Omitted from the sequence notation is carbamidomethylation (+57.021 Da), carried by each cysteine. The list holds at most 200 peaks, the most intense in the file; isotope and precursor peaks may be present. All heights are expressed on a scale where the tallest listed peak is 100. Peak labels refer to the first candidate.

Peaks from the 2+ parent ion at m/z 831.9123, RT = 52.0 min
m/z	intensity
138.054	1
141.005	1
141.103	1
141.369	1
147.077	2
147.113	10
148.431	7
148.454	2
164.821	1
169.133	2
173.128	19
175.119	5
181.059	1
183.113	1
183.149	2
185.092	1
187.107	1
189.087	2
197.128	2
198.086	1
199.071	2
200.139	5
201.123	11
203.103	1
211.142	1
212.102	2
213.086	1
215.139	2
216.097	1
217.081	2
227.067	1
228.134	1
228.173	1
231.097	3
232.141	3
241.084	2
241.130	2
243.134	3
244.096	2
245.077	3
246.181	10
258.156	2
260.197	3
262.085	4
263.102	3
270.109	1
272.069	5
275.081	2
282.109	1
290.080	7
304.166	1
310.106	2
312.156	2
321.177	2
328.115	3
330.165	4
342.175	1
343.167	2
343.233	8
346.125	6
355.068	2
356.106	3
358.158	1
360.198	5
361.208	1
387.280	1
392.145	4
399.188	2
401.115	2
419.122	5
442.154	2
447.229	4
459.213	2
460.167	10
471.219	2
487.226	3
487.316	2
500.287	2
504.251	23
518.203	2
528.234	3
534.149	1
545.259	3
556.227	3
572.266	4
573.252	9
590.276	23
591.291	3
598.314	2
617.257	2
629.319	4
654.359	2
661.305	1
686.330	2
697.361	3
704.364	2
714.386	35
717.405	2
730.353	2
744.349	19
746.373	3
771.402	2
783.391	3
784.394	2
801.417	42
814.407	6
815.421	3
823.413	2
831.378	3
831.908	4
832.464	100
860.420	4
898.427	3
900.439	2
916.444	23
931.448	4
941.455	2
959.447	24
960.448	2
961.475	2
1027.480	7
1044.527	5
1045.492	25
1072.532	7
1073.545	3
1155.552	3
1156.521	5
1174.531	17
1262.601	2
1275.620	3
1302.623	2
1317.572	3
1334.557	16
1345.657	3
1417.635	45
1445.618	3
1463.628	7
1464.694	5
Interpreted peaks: 147.11 (y1) | 241.13 (b2-17) | 246.18 (y2) | 258.16 (b2) | 328.12 (int TED-18) | 346.13 (int TED) | 361.21 (y3) | 460.17 (int EDSQ) | 471.22 (b8-18^2) | 500.29 (b4) | 591.29 (y5) | 629.32 (b5) | 744.35 (b6) | 815.42 (y7-17) | 823.41 (p-17^2) | 831.91 (p^2) | 931.45 (a8) | 959.45 (b8) | 960.45 (b8 13C) | 1044.53 (a9) | 1072.53 (b9) | 1155.55 (b10-18) | 1302.62 (b11) | 1417.64 (b12)
Putative peptide: TRLEEDSQLTEDVK (99%)
Molecular formula: C68H115N19O29
Theoretical neutral mass: 1661.8108 Da
Precursor error: -0.5 ppm
Bond coverage: 9 of 13
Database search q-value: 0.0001

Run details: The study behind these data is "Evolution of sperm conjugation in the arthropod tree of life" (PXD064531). Sample details: organism: Cuerna striata; material: spermatostyles (pooled from several males); extract: SDS-PAGE gel slice, in-gel tryptic digest; fraction: gel slice 2. Protease: trypsin. The spectra were recorded on Orbitrap Fusion Lumos.